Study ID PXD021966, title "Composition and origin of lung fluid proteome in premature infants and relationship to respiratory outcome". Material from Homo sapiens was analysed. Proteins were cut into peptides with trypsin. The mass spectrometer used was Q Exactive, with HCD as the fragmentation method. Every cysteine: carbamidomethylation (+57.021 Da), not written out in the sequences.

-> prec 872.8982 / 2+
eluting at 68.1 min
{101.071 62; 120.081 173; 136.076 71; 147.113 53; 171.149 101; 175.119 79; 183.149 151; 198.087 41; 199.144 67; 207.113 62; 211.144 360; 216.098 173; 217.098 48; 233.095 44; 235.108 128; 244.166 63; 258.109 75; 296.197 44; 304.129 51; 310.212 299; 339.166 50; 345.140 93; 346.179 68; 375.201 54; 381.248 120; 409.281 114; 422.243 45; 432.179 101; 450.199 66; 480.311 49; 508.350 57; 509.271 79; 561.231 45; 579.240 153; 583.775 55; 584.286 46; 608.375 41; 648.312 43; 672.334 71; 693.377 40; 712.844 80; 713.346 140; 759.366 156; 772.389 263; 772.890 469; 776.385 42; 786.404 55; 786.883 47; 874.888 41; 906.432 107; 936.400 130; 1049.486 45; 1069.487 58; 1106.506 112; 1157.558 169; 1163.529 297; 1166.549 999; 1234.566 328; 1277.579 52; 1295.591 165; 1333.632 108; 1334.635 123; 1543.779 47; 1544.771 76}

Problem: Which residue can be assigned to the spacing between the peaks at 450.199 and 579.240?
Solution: gap=129.041; residue=glutamate (E); residue mass=129.043

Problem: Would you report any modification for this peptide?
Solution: No, nothing to report.

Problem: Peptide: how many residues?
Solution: It has 15 residues.

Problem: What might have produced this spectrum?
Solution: FSSQEPYFSYSGAFK, almost certain, 99%

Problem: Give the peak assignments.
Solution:
m/z 1166.549: y10
m/z 216.098: int(SGA)
m/z 120.081: Imm-F
m/z 1295.591: y11
m/z 759.366: y7
m/z 579.240: b5
m/z 235.108: b2
m/z 906.432: y8
m/z 345.140: int(SQE)
m/z 509.271: y5
m/z 136.076: Imm-Y
m/z 672.334: y6
m/z 450.199: b4
m/z 207.113: a2
m/z 101.071: Imm-Q
m/z 1069.487: y9
m/z 583.775: y10(2+)
m/z 147.113: y1
m/z 1277.579: y11-18
m/z 304.129: b3-18
m/z 217.098: b2-18
m/z 561.231: b5-18
m/z 422.243: y4
m/z 198.087: int(SGA-18)

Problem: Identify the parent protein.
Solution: Lactotransferrin (LTF, P02788), residues 202 to 216.

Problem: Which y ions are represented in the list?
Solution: y1, y4, y5, y6, y7, y8, y9, y10 and y11.

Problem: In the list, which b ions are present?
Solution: b2, b4 and b5.